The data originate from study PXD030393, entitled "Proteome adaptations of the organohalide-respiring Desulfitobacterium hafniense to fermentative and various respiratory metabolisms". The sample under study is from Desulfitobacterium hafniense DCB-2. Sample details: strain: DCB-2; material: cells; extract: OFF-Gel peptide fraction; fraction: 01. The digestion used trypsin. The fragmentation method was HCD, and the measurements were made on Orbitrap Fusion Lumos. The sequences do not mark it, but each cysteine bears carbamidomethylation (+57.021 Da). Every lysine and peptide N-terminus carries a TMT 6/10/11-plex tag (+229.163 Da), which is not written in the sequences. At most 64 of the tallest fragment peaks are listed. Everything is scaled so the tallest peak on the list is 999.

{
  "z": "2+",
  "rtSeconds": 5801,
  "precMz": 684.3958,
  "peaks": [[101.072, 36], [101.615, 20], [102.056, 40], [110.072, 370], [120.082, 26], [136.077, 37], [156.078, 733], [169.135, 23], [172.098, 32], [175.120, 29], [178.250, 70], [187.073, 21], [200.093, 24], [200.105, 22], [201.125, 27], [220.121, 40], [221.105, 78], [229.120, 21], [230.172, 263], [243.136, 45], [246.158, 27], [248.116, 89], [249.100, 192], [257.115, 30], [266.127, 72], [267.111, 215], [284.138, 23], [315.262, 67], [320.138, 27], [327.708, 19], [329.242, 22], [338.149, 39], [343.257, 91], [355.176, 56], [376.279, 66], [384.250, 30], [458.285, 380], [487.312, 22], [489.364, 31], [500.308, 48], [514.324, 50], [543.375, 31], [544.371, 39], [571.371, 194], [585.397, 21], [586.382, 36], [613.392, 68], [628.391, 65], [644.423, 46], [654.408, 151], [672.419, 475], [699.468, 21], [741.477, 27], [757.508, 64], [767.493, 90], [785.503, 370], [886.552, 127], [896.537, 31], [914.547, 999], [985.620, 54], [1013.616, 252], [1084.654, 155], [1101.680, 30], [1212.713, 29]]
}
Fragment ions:
- 101.072: imm Q
- 102.056: imm E
- 110.072: imm H
- 156.078: y(1)
- 200.105: int(AQ)
- 201.125: int(DL-CO)
- 229.120: int(DL)
- 230.172: cleaved tag
- 243.136: int(LE)
- 266.127: y(2)-H2O
- 267.111: y(2)-NH3
- 284.138: y(2)
- 315.262: a(1)
- 338.149: y(3)-NH3
- 343.257: b(1)
- 355.176: y(3)
- 458.285: b(2)
- 543.375: a(3)
- 571.371: b(3)
- 644.423: a(4)
- 654.408: b(4)-H2O
- 672.419: b(4)
- 757.508: a(5)
- 767.493: b(5)-H2O
- 785.503: b(5)
- 886.552: a(6)
- 896.537: b(6)-H2O
- 914.547: b(6)
- 985.620: a(7)
- 1013.616: b(7)
- 1084.654: b(8)
- 1212.713: b(9)
Leading candidate: IDLTLEVAQH (confidence 0.99)
Modified residues: only the fixed ones
Formula: C58[13C]4H103N14[15N]O19
Precursor mass error: +8.1 ppm
Cleavages seen: 9 of 9
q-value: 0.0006
Protein match: ATP synthase subunit beta (atpD, B8FZ34)
Protein positions: 39-48
Species: Desulfitobacterium hafniense
Neutral mass: 1366.777 Da
Peptide ends: one end was not made by the enzyme